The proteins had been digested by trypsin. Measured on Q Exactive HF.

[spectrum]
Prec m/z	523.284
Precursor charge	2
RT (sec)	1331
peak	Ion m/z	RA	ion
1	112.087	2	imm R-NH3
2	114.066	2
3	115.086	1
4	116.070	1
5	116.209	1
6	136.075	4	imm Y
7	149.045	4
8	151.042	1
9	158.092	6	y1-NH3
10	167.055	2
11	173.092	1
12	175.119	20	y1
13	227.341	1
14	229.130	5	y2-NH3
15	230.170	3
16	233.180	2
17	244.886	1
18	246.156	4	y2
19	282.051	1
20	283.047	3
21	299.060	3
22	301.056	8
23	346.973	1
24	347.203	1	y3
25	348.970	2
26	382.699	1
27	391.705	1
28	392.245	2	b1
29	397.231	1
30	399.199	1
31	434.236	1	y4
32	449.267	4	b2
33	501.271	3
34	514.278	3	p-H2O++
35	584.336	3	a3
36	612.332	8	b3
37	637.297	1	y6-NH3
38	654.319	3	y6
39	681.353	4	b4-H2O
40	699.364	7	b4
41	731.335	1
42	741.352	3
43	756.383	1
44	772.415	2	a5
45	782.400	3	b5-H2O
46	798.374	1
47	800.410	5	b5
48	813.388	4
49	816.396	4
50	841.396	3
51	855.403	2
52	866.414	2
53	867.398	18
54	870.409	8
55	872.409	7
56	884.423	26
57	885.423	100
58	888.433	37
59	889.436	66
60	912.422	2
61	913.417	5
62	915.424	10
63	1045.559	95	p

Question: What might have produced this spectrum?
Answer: [+304.2071]-SGYSTAR
Confidence: high

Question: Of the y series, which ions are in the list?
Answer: y1, y2, y3, y4 and y6.

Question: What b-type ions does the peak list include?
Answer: b1, b2, b3, b4 and b5.

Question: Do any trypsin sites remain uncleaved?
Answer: The peptide contains none.